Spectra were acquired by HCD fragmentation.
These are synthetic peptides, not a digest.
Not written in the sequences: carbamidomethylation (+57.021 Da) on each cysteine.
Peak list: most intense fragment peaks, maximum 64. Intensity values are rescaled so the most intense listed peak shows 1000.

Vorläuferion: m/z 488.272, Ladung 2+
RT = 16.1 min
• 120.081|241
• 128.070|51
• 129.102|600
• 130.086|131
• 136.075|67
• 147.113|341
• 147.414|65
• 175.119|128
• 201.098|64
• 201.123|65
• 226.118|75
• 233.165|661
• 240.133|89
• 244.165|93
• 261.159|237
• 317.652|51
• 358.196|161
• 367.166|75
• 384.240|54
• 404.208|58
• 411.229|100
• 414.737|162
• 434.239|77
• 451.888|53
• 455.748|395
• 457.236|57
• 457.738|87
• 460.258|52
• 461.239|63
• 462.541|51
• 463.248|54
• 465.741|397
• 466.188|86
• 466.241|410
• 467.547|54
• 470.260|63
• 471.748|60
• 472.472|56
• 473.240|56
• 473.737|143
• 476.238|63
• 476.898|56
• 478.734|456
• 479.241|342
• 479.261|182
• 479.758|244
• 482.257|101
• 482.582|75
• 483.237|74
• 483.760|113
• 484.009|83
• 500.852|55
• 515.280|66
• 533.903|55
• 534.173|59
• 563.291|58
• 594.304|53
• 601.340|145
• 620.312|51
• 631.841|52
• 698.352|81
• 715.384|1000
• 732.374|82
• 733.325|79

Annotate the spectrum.
147.113 y1+ +K | 244.165 y2+ +P | 601.340 y5+ +SNR | 715.384 y6+ +N | 358.196 y6++ | 414.737 y7++ +L | 261.159 b2+ +FL | 732.374 b6+ | 129.102 y1-H2O+ | 130.086 y1-NH3+ | 698.352 y6-NH3+ | 233.165 a2+ | 479.261 parent-H2O++ | 479.758 parent-NH3++ | 120.081 imm(F)

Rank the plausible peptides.
FLNSNRPK
Certainty: very high
Could also be: none close